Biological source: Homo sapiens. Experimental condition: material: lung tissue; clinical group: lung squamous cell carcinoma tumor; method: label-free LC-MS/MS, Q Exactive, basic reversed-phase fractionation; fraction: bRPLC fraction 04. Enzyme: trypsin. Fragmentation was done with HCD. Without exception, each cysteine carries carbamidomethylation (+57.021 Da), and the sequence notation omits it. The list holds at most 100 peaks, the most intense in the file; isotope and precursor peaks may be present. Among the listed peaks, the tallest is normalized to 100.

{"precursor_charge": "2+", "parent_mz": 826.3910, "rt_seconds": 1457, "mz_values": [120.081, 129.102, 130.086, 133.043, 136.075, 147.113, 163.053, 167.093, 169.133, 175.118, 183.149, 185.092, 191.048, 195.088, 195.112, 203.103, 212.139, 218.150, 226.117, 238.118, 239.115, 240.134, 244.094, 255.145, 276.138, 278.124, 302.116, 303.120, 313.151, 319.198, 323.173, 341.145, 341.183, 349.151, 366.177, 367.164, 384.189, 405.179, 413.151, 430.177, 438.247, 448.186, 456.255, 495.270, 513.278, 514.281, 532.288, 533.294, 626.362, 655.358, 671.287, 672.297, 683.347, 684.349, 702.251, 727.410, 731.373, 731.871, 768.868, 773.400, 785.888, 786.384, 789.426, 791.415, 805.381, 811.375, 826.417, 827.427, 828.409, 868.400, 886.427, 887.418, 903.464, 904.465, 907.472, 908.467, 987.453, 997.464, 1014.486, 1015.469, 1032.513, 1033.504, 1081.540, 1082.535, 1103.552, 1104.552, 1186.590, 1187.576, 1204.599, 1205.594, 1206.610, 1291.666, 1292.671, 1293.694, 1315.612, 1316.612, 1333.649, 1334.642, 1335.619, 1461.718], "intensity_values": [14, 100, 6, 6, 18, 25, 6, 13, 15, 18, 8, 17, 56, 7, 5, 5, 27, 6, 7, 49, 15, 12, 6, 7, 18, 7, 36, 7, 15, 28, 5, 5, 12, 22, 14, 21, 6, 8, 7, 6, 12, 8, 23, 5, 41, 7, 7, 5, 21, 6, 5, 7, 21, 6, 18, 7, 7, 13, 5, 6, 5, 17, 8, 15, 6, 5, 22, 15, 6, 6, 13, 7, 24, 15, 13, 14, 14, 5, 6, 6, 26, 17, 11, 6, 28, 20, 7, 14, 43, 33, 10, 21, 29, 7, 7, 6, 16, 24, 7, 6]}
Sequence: [Carbamyl]-M[Oxidation]KETAENYLGHTAK (prob. 99%)
Molecular formula: C69H110N20O25S | Calculated mass: 1650.7672 Da | Explained intensity: 48% | Species: Homo sapiens | Observed mass: 1650.767 Da
What each peak is: 129.10 is y1-H2O, 191.05 is b1, 1204.60 is y11, 513.28 is y5, 302.12 is b2-NH3, 1205.59 is y11 iso1, 1103.55 is y10, 319.20 is y3, 1032.51 is y9, 147.11 is y1, 1334.64 is y12 iso1, 903.46 is y8, 456.26 is y4, 626.36 is y6, 1104.55 is y10 iso1, 136.08 is immonium Y, 1333.65 is y12, 904.47 is y8 iso1, 1187.58 is y11-NH3, 438.25 is y4-H2O, 448.19 is b3, 789.43 is y7, 303.12 is b2-NH3 iso1, 514.28 is y5 iso1, 731.37 is y13^2+, 255.15 is b2-CH4SO, 1186.59 is y11-H2O, 218.15 is y2, 384.19 is b3-CH4SO, 130.09 is y1-NH3, 163.05 is a1, 1461.72 is y13, 430.18 is b3-H2O, 495.27 is y5-H2O